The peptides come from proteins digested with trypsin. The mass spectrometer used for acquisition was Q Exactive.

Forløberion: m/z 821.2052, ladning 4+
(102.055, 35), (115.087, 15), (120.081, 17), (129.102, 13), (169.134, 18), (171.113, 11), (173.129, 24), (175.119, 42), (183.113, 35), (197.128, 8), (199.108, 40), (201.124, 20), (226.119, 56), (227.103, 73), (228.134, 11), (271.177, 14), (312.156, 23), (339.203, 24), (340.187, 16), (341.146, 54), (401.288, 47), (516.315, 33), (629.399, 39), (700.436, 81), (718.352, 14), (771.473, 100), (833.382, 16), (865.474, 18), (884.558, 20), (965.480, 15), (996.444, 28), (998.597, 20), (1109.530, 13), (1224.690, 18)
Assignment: LSEPEIQFHNVKPQLPVTPENLAAIDLIR
ID confidence: 90%
Matched intensity: 87% | Backbone bonds with an ion: 10 of 28 | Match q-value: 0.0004 | Observed mass: 3280.792 Da
Peak assignments: 175.119: y1+; 401.288: y3+; 516.315: y4+; 629.399: y5+; 700.436: y6+; 771.473: y7+; 884.558: y8+; 998.597: y9+; 1224.690: y11+; 201.124: b2+; 271.177: y2-NH3+; 183.113: b2-H2O+; 312.156: b3-H2O+; 173.129: a2+; 169.134: int PV-CO; 171.113: int TP-CO; 197.128: int PV; 199.108: int TP; 226.119: int PQ; 227.103: int EP; 228.134: int NL; 339.203: int PQL; 340.187: int PEI; 341.146: int PEN; 102.055: imm E; 120.081: imm F